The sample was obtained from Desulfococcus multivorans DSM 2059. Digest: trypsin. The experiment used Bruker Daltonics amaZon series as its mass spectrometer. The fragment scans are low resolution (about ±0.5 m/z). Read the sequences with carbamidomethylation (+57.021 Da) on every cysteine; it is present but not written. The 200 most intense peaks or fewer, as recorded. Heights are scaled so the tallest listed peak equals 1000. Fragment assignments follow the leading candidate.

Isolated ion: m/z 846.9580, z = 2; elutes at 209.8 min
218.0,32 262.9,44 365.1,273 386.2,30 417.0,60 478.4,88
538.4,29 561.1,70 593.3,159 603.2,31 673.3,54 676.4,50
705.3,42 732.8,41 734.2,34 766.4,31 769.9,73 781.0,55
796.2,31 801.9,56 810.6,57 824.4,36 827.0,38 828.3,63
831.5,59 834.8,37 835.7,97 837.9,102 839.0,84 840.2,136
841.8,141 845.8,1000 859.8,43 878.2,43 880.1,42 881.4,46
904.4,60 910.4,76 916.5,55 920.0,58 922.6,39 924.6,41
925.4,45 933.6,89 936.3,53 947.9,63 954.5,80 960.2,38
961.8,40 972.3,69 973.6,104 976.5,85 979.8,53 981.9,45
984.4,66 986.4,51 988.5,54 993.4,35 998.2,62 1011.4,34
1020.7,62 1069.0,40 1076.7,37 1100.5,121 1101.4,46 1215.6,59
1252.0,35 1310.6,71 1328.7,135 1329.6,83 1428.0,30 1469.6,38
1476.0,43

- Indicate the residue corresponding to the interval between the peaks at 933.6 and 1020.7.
  The observed gap, 87.1, agrees with the residue mass of serine (S), 87.0.

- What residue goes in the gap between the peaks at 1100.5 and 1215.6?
  The separation is 115.1, consistent with aspartate (D) at residue mass 115.0.

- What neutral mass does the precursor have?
  In daltons, 1691.901, from (m/z − 1.00728) × 2.

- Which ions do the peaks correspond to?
  y2 218.0, y3 365.1, y4 478.4, y5 593.3, b6 673.3, p-H2O++ 837.9, y8-NH3 916.5, y8 933.6, y9 1020.7, b10 1100.5, b10 13C 1101.4, b11 1215.6, b12-H2O 1310.6, b12 1328.7, b12 13C 1329.6

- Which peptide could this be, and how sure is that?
  EVEALMSNILDIFAK (good, 95%)

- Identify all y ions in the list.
  y2, y3, y4, y5, y8 and y9.

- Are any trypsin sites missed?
  There are none.

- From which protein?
  Lon protease (lon, S7V3J1), residues 136 to 150.

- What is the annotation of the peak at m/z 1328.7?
  The ion b12 gives the peak at m/z 1328.7; it corresponds to the first 12 residues (EVEALMSNILDI), charge 1+.